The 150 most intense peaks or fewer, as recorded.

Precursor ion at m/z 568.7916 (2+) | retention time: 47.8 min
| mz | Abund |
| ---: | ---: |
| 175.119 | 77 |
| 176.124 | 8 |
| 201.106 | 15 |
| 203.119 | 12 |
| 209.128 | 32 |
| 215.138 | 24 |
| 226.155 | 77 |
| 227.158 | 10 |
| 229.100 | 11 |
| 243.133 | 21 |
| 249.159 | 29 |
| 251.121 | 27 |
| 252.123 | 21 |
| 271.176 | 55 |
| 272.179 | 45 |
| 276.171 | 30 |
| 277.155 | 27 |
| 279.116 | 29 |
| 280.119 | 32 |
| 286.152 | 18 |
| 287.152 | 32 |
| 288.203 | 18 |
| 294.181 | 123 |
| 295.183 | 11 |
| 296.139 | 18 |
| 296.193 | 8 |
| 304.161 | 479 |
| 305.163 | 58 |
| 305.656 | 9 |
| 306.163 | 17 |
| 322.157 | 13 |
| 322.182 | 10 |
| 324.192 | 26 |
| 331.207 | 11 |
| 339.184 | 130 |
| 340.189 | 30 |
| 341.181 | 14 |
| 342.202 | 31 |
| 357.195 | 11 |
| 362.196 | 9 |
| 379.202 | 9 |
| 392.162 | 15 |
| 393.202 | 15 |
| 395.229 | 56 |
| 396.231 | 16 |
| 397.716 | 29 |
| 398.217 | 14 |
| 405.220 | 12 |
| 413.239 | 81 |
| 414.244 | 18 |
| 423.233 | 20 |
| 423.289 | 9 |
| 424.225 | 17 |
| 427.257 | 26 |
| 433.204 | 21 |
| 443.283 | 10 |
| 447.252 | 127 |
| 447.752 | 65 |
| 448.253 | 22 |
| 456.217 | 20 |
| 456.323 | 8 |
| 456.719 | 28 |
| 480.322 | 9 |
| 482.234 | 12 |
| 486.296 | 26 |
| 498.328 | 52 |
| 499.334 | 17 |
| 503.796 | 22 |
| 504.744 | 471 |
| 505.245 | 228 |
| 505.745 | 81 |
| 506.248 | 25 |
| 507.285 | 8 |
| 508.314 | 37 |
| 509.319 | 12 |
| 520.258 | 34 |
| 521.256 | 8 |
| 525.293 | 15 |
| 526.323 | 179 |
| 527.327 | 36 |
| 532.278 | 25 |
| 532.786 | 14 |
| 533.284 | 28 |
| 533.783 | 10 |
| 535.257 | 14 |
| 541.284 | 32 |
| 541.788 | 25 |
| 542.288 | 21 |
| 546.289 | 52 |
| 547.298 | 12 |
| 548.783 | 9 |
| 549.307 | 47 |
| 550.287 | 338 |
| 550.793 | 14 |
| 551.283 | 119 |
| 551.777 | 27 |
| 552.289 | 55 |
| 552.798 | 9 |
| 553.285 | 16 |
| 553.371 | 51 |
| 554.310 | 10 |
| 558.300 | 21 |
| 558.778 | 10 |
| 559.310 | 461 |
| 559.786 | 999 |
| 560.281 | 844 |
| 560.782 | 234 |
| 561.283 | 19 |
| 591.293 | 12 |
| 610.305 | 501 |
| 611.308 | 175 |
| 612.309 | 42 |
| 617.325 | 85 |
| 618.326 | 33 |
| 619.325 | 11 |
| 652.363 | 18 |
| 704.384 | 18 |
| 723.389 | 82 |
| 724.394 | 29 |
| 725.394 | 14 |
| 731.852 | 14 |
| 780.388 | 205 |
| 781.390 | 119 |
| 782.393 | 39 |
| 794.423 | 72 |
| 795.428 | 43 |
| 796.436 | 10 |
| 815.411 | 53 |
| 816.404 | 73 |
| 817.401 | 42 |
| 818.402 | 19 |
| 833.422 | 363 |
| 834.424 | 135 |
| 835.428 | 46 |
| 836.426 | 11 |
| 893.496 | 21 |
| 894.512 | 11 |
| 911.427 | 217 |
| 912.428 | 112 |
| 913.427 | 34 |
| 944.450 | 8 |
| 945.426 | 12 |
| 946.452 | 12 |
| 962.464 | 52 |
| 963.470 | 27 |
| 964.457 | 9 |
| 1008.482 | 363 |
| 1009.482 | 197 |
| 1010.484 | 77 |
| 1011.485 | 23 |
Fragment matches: precursor-H2O 2+ (559.786), y2 (304.161), y8 2+ (504.744), b7 (833.422), y8 (1008.482), y8 2+ M+1 (505.245), y7 (911.427), y6 (780.388), y8 M+1 (1009.482), b7 M+1 (834.424), b3-H2O (339.184), y6 M+1 (781.390), y7 M+1 (912.428), y5 (617.325), y8 2+ M+2 (505.745), y1 (175.119), y8 M+2 (1010.484), b2 (226.155), y2 M+1 (305.163), b7-H2O (815.411), y4 (546.289), b8 (962.464), b7 M+2 (835.428), y6 M+2 (782.393), y7 M+2 (913.427), b4 (520.258), y5 M+1 (618.326), b2-NH3 (209.128), b3-H2O M+1 (340.189), b8 M+1 (963.470), y8 2+ M+3 (506.248), int LE-CO (215.138), y8 M+3 (1011.485), y3 (433.204), int LE (243.133), y7 2+ (456.217), b6 (704.384), y2-H2O (286.152), int PM-CO (201.106), int PMY (392.162), b5 (591.293), b3 (357.195), y5 M+2 (619.325), int PM (229.100), b7 M+3 (836.426), b2 M+1 (227.158), b4 M+1 (521.256), y1 M+1 (176.124), b8-H2O (944.450)
ID: KPMYALEER
Confidence: secure, 99%
PTMs: none
Calculated mass: 1135.5696 Da
Share of listed intensity explained: 49%
Bond coverage: 8 of 8
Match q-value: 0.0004

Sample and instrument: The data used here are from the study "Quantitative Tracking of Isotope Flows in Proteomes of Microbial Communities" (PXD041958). Recorded for this sample: organism: acid mine drainage microbial community; material: biofilm; time: time point 0; setting: laboratory bioreactor, 40 °C, aerobic. enzyme=trypsin. The peptide ions were fragmented by CID; the mass spectrometer was LTQ Orbitrap Velos.